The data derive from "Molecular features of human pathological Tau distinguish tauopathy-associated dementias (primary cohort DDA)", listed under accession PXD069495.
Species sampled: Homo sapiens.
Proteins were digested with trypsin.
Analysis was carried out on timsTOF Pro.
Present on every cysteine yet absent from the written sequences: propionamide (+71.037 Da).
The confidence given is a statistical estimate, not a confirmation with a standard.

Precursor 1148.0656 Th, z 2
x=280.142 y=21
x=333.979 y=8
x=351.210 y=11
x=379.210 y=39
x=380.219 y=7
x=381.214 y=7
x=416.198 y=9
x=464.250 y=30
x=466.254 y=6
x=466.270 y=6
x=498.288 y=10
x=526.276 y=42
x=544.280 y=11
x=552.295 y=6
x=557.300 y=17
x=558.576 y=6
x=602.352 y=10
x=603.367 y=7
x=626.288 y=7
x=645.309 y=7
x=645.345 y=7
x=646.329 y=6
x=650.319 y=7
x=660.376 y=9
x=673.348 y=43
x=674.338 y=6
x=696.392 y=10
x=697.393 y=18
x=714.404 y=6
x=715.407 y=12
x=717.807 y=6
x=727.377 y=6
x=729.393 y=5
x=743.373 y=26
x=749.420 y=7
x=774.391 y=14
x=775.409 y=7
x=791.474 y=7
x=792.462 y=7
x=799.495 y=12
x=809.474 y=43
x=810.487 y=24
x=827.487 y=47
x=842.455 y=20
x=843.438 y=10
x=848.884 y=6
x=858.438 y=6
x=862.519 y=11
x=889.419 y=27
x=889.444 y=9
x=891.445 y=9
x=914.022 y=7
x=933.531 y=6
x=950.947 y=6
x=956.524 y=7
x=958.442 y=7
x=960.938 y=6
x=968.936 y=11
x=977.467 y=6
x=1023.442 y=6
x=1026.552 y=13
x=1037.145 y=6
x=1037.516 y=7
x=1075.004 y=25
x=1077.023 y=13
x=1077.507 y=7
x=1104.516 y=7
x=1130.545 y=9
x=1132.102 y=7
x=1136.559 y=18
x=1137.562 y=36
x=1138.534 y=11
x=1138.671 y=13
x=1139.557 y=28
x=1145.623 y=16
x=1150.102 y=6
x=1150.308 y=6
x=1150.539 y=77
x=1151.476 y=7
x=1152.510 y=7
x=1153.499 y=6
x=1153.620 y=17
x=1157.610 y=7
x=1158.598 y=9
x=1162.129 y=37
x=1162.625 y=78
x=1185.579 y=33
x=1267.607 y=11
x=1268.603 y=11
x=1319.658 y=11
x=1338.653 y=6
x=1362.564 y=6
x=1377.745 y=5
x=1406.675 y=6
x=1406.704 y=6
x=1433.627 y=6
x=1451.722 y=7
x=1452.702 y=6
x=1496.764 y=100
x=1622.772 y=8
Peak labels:
b6	673.348
b5	526.276
b4	379.210
p-NH3^2	1139.557
b8	889.419
b19^2	1075.004
b3	280.142
y10	1145.623
b7	774.391
y18^2	1077.023
y11	1319.658
b17^2	968.936
internal PDALF	544.280
y7	862.519
y5	602.352
y14	1622.772
y6	749.420
b9-H2O	958.442
y12	1406.704
y8	933.531
b12	1362.564
b13	1433.627
Peptide call: AAHVFFTDSCPDALFNELVK, confident, 99%
Mods: only the fixed ones; Monoisotopic mass: 2294.1042 Da; Precursor mass error: +5.4 ppm; Cleavages seen: 15 of 19; Species: Homo sapiens
Probably co-isolated: WLDTQVVLAMPYDTPVPGYK [z=2] - y4 464.250, y6 660.376, b6 743.373, y10 1136.559, b10 1157.610, y11 1267.607, y13 1451.722